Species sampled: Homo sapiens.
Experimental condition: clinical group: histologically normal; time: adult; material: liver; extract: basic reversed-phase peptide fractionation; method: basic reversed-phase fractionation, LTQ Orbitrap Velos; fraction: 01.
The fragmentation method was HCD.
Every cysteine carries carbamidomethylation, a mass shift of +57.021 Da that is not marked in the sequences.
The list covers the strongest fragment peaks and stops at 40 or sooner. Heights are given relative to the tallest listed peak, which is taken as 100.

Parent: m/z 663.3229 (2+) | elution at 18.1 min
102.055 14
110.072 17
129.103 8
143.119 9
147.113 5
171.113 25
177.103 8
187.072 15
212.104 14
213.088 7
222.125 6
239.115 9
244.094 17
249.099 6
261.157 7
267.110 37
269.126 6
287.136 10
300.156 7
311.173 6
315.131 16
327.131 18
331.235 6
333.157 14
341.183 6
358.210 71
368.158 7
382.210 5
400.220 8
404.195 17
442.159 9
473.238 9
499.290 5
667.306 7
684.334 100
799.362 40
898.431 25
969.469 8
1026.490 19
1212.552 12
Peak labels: 102.055 imm E, 129.103 y_1-18, 143.119 a_2, 147.113 y_1, 171.113 b_2, 187.072 int(GE), 212.104 int(PN), 213.088 int(DP), 244.094 int(GEG), 261.157 y_2, 300.156 b_3, 315.131 int(GEGA), 327.131 int(DPN), 341.183 y_3-17, 358.210 y_3, 442.159 int(DPND), 473.238 y_4, 667.306 y_6-17, 684.334 y_6, 799.362 y_7, 898.431 y_8, 969.469 y_9, 1026.490 y_10, 1212.552 y_12
Match: LGEGAVDPNDPNK
P(correct): 99%
Calculated monoisotopic mass: 1324.6259 Da | Backbone bonds with an ion: 11 of 12